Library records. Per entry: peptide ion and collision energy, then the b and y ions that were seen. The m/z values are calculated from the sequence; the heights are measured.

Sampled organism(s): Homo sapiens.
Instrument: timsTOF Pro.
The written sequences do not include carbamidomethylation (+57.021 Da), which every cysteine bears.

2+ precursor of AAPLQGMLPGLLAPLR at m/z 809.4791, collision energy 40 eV
836.535|999 <y8+>
1137.681|368 <y11+>
949.619|207 <y9+>
569.377|198 <y5+>
385.256|195 <y3+>
1265.740|175 <y12+>
782.423|153 <b8+>
481.277|142 <b5+>
456.293|138 <y4+>
669.339|117 <b7+>
739.482|116 <y7+>
353.218|113 <b4+>
1162.665|104 <b12+>
538.298|90 <b6+>
1080.660|74 <y10+>
879.476|74 <b9+>
682.461|72 <y6+>
1233.702|64 <b13+>
240.134|52 <b3+>
1378.824|42 <y13+>
1475.877|25 <y14+>
936.497|22 <b10+>

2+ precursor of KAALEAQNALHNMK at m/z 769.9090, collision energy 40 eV
384.261|999 <b4+>
392.196|866 <y3+>
584.340|866 <b6+>
529.255|828 <y4+>
1026.515|818 <y9+>
827.419|790 <y7+>
513.303|771 <b5+>
713.376|571 <y6+>
642.339|552 <y5+>
712.399|428 <b7+>
826.442|419 <b8+>
1268.642|295 <y11+>
897.479|257 <b9+>
1010.563|257 <b10+>
1155.557|105 <y10+>
1147.622|86 <b11+>

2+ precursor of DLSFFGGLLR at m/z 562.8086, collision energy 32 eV
809.467|999 <y7+>
662.398|981 <y6+>
515.330|921 <y5+>
458.309|834 <y4+>
896.499|669 <y8+>
401.287|487 <y3+>

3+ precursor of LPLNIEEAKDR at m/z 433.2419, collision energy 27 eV
747.363|999 <y6+>
487.749|859 <y8++>
489.278|797 <y4+>
618.321|699 <y5+>
290.146|671 <y2+>
418.241|608 <y3+>
860.447|608 <y7+>
974.490|489 <y8+>
592.817|140 <y10++>

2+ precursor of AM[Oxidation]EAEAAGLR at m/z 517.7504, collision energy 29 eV
345.224|999 <y3+>
816.421|825 <y8+>
487.299|692 <y5+>
416.262|625 <y4+>
616.341|569 <y6+>
219.080|471 <b2+>
687.378|466 <y7+>
419.159|446 <b4+>
348.122|328 <b3+>

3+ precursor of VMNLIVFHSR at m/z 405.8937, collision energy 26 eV
645.347|999 <y5+>
758.431|821 <y6+>
546.278|490 <y4+>
323.177|322 <y5++>
273.643|288 <y4++>
399.210|255 <y3+>
985.558|255 <y8+>
345.159|241 <b3+>
871.515|198 <y7+>
458.243|178 <b4+>

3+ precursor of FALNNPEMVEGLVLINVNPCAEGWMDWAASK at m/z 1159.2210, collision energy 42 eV
376.219|999 <y4+>
1031.480|602 <y18++>
677.325|392 <y6+>
1051.467|378 <y9+>
1414.703|311 <b13+>
1081.014|225 <y19++>
1202.551|201 <b11+>
808.366|105 <y7+>

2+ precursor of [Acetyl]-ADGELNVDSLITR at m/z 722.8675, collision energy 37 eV
917.505|999 <y8+>
589.367|459 <y5+>
803.462|444 <y7+>
1030.589|437 <y9+>
1216.653|340 <y11+>
415.146|309 <b4+>
276.167|304 <y2+>
389.251|299 <y3+>
286.103|270 <b3+>
1159.632|246 <y10+>
704.394|239 <y6+>
528.230|234 <b5+>
741.341|174 <b7+>
642.273|157 <b6+>
502.335|111 <y4+>
1331.680|84 <y12+>

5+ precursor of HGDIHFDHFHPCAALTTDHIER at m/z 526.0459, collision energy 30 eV
417.246|999 <y3+>
554.305|879 <y4+>
423.199|678 <b4+>
480.210|673 <b8++>
411.680|536 <b7++>
553.744|532 <b9++>
643.812|506 <y11++>
304.162|454 <y2+>
622.273|446 <b10++>
563.796|429 <y10++>
354.167|407 <b6++>
770.379|399 <y6+>
310.115|373 <b3+>
786.333|373 <b13++>
822.353|347 <b7+>
1243.539|313 <b10+>
959.412|309 <b8+>
984.511|296 <y8+>
707.326|279 <b6+>
871.427|257 <y7+>
692.338|244 <y12++>
1055.548|219 <y9+>
979.442|210 <b17++>
560.258|206 <b5+>
1126.585|189 <y10+>
669.331|167 <y5+>
335.169|163 <y5++>
834.402|159 <y14++>
1106.480|120 <b9+>
821.852|39 <b14++>

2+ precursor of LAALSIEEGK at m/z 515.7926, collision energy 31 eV
846.457|999 <y8+>
917.494|684 <y9+>
575.304|614 <y5+>
775.420|547 <y7+>
662.336|531 <y6+>
256.166|498 <b3+>
333.177|423 <y3+>
462.219|307 <y4+>
456.282|191 <b5+>

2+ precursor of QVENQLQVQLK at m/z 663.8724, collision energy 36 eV
712.362|999 <b6+>
615.382|942 <y5+>
388.255|611 <y3+>
856.525|588 <y7+>
939.489|497 <b8+>
970.568|457 <y8+>
1099.611|451 <y9+>
471.220|394 <b4+>
599.278|388 <b5+>
728.466|342 <y6+>
840.421|325 <b7+>
487.324|285 <y4+>
1180.632|251 <b10+>
1067.548|51 <b9+>